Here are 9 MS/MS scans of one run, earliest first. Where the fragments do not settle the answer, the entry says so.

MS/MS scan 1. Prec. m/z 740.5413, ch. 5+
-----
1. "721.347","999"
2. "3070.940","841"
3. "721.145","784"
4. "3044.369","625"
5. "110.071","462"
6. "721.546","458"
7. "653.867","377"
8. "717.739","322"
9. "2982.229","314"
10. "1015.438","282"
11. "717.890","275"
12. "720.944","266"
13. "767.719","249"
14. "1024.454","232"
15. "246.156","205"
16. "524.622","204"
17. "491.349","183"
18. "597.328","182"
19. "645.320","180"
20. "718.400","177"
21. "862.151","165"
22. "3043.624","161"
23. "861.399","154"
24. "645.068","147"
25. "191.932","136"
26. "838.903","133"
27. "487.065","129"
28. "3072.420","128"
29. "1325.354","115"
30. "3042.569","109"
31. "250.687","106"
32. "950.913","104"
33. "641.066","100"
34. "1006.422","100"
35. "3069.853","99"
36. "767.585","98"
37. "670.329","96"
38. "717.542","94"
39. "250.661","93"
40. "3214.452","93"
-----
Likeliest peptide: [+304.2071]-YQEDS[+79.9663]DPERSDYEEHQLQK[+304.2071]EEEAR - moderate / [+304.2071]-YQEDSDPERS[+79.9663]DYEEHQLQK[+304.2071]EEEAR - very low
The fragments leave the site open.
Labelled peaks for the leading candidate: 721.347 (precursor-H3PO4⁵⁺ M+2); 721.145 (precursor-H3PO4⁵⁺ M+1); 110.071 (immonium H); 721.546 (precursor-H3PO4⁵⁺ M+3); 653.867 (y_8²⁺); 1015.438 (b_14-H3PO4²⁺); 717.890 (y_9²⁺); 720.944 (precursor-H3PO4⁵⁺); 1024.454 (b_6-H3PO4); 246.156 (y_2); 524.622 (y_10³⁺); 597.328 (y_7²⁺); 950.913 (b_13-H3PO4²⁺)

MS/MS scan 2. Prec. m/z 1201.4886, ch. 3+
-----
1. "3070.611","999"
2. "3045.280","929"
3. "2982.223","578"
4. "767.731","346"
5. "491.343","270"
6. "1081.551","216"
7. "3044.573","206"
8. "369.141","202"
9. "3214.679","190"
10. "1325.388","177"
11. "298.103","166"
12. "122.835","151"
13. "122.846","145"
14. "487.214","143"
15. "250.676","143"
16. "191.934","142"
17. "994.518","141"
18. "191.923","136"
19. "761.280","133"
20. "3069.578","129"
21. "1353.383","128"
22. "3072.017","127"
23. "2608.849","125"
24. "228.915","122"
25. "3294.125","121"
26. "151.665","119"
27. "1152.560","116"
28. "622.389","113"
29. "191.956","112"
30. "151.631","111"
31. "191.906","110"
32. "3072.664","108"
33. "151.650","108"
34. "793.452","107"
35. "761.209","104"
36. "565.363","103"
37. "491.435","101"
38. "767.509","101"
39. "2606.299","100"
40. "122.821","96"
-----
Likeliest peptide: [+42.0106]-ADS[+79.9663]ASESDTDAAGGGPAAM[+15.9949]QSSC[+57.0215]SATSGGSGGGGGGK[+304.2071] - very low / [+42.0106]-ADSASES[+79.9663]DTDAAGGGPAAM[+15.9949]QSSC[+57.0215]SATSGGSGGGGGGK[+304.2071] - very low / [+42.0106]-ADSASESDTDAAGGGPAAM[+15.9949]QSSC[+57.0215]S[+79.9663]ATSGGSGGGGGGK[+304.2071] - very low / [+42.0106]-ADSASESDTDAAGGGPAAM[+15.9949]QSS[+79.9663]C[+57.0215]SATSGGSGGGGGGK[+304.2071] - very low
The fragments leave the site open.
Labelled peaks for the leading candidate: 1081.551 (y_11); 369.141 (b_4-H3PO4); 298.103 (b_3-H3PO4); 994.518 (y_10); 622.389 (y_4); 793.452 (y_7); 565.363 (y_3)

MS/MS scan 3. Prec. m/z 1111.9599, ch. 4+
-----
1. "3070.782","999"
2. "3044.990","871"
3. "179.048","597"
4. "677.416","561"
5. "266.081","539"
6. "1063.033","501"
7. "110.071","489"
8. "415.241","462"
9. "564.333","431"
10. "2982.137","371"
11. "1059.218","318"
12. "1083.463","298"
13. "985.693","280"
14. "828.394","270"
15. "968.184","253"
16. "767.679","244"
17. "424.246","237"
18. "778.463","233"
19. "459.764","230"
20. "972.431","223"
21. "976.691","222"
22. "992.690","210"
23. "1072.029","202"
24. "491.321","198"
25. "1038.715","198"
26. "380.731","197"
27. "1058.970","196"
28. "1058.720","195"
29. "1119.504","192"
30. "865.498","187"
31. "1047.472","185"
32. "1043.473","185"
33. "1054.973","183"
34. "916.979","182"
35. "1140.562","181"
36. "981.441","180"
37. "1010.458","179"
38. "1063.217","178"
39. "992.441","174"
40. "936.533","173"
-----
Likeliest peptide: not identified

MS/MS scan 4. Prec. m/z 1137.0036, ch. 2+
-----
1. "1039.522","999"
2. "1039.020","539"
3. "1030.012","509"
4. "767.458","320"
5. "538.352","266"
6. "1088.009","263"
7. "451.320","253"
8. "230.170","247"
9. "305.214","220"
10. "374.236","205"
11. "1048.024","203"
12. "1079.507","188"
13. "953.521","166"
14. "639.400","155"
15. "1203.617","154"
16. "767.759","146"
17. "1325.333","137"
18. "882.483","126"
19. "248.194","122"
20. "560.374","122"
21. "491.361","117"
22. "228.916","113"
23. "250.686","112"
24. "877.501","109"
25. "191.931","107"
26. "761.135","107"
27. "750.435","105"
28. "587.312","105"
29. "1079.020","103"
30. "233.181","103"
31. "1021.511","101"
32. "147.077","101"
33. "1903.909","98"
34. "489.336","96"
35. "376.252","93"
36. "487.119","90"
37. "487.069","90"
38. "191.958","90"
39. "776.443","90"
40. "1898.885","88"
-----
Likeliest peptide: [+304.2071]-S[+79.9663]GSS[+79.9663]ASESYADQTSK[+304.2071] - very low / [+304.2071]-S[+79.9663]GSSAS[+79.9663]ESYADQTSK[+304.2071] - very low / [+304.2071]-S[+79.9663]GS[+79.9663]SASESYADQTSK[+304.2071] - very low
The fragments leave the site open.
Labelled peaks for the leading candidate: 767.458 (y_4); 538.352 (y_2); 1088.009 (precursor-H3PO4²⁺); 451.320 (y_1); 305.214 (whole tag); 953.521 (y_6); 639.400 (y_3); 1203.617 (y_8); 882.483 (y_5); 750.435 (y_4-NH3)

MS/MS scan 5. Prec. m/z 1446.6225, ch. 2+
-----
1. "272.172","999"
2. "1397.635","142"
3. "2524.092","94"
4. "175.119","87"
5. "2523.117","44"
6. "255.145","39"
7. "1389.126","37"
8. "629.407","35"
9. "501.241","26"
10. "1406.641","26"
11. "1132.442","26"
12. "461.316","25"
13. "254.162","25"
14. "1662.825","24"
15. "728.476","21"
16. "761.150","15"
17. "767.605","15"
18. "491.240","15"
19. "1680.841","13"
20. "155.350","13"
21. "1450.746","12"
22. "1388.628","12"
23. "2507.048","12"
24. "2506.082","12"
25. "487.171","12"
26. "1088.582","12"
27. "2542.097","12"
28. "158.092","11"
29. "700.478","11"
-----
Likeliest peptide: [+304.2071]-RVS[+79.9663]VC[+57.0215]AETFNPDEEEEDNDPR - very high
Elemental formula: C109[13C]7H180N31[15N]2O49PS | Stretches of unproven order: V2-D12, E13-D17, N18-D19
Labelled peaks: 272.172 (y_2); 1397.635 (precursor-H3PO4²⁺); 175.119 (y_1); 255.145 (y_2-NH3); 629.407 (b_3-H3PO4); 501.241 (y_4); 1132.442 (y_9); 461.316 (b_1); 254.162 (y_2-H2O); 1662.825 (b_12-H3PO4); 728.476 (b_4-H3PO4); 1450.746 (b_10-H3PO4); 1088.582 (b_7-H3PO4); 158.092 (y_1-NH3)

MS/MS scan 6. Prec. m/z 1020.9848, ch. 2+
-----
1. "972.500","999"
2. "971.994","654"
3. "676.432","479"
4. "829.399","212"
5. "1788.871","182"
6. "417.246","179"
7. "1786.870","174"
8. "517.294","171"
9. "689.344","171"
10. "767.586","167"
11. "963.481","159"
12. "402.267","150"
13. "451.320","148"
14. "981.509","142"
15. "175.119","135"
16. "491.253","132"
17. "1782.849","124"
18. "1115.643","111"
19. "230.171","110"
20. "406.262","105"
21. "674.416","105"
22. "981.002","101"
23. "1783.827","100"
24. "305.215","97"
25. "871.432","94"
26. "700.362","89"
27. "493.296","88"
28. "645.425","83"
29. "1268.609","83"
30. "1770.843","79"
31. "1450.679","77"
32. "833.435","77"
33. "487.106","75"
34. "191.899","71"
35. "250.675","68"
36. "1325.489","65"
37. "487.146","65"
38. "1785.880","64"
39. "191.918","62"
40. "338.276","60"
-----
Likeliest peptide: [+304.2071]-TSPNEGLS[+79.9663]GNPADLER - high
Elemental formula: C75[13C]7H135N22[15N]2O34P | Stretches of unproven order: P3-E5, G6-S8, G9-N10, P11-D13, L14-E15
Labelled peaks: 972.500 (precursor-H3PO4²⁺ M+1); 971.994 (precursor-H3PO4²⁺); 417.246 (y_3); 175.119 (y_1); 406.262 (b_1); 305.215 (whole tag); 871.432 (y_8); 700.362 (y_6); 493.296 (b_2); 833.435 (b_5)

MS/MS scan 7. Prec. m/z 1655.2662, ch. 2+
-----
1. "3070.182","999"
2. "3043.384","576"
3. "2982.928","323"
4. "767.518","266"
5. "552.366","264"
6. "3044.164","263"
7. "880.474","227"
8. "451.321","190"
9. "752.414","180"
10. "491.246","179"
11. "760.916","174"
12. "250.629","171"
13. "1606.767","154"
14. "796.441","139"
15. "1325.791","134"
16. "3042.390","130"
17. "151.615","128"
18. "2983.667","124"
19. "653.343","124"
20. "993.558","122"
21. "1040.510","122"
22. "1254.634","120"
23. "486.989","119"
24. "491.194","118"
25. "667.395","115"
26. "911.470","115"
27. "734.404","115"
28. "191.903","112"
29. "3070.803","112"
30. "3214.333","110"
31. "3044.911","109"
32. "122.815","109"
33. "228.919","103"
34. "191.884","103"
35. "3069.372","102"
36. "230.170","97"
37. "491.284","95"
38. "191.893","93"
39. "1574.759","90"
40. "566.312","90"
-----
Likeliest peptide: [+304.2071]-SSSSVQLM[+15.9949]ESSES[+79.9663]TNTTIEDEDTK[+304.2071] - very low / [+304.2071]-SSSSVQLM[+15.9949]ES[+79.9663]SESTNTTIEDEDTK[+304.2071] - very low / [+304.2071]-SSSSVQLM[+15.9949]ESS[+79.9663]ESTNTTIEDEDTK[+304.2071] - very low / [+304.2071]-SSSSVQLM[+15.9949]ESSESTNT[+79.9663]TIEDEDTK[+304.2071] - very low
The fragments leave the site open.
Labelled peaks for the leading candidate: 552.366 (y_2); 880.474 (b_6); 451.321 (y_1); 752.414 (b_5); 796.441 (y_4); 653.343 (b_4); 993.558 (b_7); 1040.510 (y_6); 1254.634 (y_8); 667.395 (y_3); 911.470 (y_5); 734.404 (b_5-H2O); 566.312 (b_3)

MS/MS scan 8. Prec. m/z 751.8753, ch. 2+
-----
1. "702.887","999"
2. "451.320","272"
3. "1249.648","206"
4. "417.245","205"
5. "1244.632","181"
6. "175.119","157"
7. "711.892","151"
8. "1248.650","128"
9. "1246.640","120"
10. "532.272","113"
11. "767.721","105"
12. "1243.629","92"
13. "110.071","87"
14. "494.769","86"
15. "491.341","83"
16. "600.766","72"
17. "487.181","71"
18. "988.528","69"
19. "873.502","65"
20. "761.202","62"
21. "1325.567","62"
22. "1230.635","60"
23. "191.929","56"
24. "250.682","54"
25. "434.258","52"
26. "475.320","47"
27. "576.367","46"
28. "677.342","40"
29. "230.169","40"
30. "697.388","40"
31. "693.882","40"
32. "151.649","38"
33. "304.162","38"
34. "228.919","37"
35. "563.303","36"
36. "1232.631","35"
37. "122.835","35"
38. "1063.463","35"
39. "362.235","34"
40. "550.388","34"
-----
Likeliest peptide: [+304.2071]-GLTLS[+79.9663]DDLER - very high
Elemental formula: C54[13C]7H105N14[15N]2O25P | Stretches of unproven order: L4-D6
Labelled peaks: 702.887 (precursor-H3PO4²⁺); 417.245 (y_3); 175.119 (y_1); 532.272 (y_4); 988.528 (b_7-H3PO4); 873.502 (b_6-H3PO4); 475.320 (b_2); 576.367 (b_3); 304.162 (y_2); 362.235 (b_1)

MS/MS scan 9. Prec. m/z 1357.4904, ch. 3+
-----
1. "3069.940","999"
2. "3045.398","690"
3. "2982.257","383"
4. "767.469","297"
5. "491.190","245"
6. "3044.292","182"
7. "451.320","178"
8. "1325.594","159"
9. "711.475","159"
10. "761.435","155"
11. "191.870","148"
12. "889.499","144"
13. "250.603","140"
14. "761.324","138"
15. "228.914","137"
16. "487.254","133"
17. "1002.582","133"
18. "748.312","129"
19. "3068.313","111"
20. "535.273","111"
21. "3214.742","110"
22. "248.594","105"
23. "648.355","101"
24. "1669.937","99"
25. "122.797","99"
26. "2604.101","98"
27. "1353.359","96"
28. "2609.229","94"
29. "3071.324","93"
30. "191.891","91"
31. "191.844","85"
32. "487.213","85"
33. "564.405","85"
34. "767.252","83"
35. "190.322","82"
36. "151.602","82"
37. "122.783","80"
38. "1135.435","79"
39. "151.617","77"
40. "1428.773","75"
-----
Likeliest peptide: [+304.2071]-DDLLQLYS[+79.9663]DS[+79.9663]DDDDDEEDEEDEEEGEEEER - very low / [+304.2071]-DDLLQLY[+79.9663]S[+79.9663]DSDDDDDEEDEEDEEEGEEEER - very low / [+304.2071]-DDLLQLY[+79.9663]SDS[+79.9663]DDDDDEEDEEDEEEGEEEER - very low
The fragments leave the site open.
Labelled peaks for the leading candidate: 761.435 (b_4); 889.499 (b_5); 1002.582 (b_6); 748.312 (y_6); 535.273 (b_2); 648.355 (b_3); 1135.435 (y_9)

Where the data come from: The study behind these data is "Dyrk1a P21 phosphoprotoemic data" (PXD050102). Sample origin: Mus musculus. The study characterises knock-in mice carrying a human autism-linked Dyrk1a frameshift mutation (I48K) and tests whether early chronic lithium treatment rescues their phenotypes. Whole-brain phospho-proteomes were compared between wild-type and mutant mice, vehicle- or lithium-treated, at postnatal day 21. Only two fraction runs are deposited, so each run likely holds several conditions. Whole brains snap-frozen, trypsin-digested, fractionated by solid-phase extraction; phosphopeptides enriched by site-specific antibody immunoaffinity (protein A beads); LC-MS/MS on Orbitrap Fusion. Sample conditions: material: whole brain; time: postnatal day 21; extract: phosphopeptide immunoaffinity enrichment. Protease for the digest: trypsin. Run on Orbitrap Fusion, fragmented with HCD.